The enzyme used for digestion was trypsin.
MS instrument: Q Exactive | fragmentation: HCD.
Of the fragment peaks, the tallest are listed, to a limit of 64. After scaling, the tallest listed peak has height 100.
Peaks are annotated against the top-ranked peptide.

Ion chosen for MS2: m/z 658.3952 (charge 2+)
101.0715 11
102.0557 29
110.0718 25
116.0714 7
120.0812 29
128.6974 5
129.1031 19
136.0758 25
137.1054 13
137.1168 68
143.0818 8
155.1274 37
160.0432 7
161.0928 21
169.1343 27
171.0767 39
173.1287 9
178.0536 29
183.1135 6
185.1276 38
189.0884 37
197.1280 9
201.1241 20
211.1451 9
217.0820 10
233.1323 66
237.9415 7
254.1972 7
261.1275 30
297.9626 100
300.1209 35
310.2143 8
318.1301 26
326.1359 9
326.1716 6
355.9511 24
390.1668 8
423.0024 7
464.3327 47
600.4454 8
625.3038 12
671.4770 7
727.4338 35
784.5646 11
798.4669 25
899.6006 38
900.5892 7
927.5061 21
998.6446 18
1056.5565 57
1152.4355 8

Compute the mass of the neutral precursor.
1314.776 Da, where the mass equals 2 times (m/z − 1.00728).

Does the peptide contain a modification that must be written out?
Yes, a heavy SILAC label on K8 and a heavy SILAC label on K12.

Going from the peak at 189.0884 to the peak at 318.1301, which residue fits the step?
The gap amounts to 129.0417; the matching residue is glutamate (E) at residue mass 129.0426.

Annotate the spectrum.
155.1274: y1 | 254.1972: y2 | 464.3327: y4 | 600.4454: y5 | 671.4770: y6 | 784.5646: y7 | 899.6006: y8 | 998.6446: y9 | 189.0884: b2 | 318.1301: b3 | 137.1168: y1-H2O | 171.0767: b2-H2O | 300.1209: b3-H2O | 161.0928: a2 | 310.2143: PLV internal | 102.0557: imm. E

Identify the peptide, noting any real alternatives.
TSEVDLAK[+8.0142]PLVK[+8.0142], very strong

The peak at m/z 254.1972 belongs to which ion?
m/z 254.1972 = y2; the last 2 residues (VK), charge 1+.